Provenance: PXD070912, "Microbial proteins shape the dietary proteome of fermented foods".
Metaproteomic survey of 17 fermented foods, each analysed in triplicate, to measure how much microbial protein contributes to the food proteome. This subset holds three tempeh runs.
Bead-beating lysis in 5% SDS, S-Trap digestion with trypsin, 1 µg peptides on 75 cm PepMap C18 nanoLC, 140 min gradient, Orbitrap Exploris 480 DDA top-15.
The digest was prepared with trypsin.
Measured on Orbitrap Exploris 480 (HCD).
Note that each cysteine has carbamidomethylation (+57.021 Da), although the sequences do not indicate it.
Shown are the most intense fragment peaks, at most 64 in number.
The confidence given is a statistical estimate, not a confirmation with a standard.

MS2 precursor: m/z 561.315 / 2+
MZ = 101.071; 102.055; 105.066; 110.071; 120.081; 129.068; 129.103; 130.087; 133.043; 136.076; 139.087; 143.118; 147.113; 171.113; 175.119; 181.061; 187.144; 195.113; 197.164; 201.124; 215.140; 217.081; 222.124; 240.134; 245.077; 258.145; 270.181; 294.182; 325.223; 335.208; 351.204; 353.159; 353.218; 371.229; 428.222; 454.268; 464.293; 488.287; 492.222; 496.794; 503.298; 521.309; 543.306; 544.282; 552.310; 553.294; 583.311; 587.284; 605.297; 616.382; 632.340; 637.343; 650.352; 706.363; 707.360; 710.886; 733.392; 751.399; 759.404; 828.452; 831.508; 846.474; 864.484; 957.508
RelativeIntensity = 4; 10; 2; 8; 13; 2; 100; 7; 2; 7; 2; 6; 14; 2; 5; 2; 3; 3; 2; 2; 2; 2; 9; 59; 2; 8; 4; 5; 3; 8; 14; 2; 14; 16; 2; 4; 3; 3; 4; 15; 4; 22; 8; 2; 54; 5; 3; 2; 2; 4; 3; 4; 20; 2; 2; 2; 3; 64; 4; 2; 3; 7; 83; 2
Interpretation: EKLTEGLGFK
Match confidence: 0.99
Alternative assignments: n/a
Elemental formula: C51H84N12O16
Explained intensity: 82%
Precursor neutral mass: 1120.615 Da
Residues whose order the peaks leave open: none
Peak annotations: y1 147.113; y2 294.182; y3 351.204; y4 464.293; y5 521.309; y6 650.352; y7 751.399; y8 864.484; y9++ 496.794; b2 258.145; b3 371.229; b8 828.452; y1-H2O 129.103; y1-NH3 130.087; y6-H2O 632.340; y7-H2O 733.392; y8-H2O 846.474; b2-H2O 240.134; b3-H2O 353.218; b4-H2O 454.268; b5-H2O 583.311; b9-H2O 957.508; a1 102.055; prec-H2O++ 552.310; int GL-CO 143.118; int GL 171.113; int LT-CO 187.144; int LT 215.140; immonium F 120.081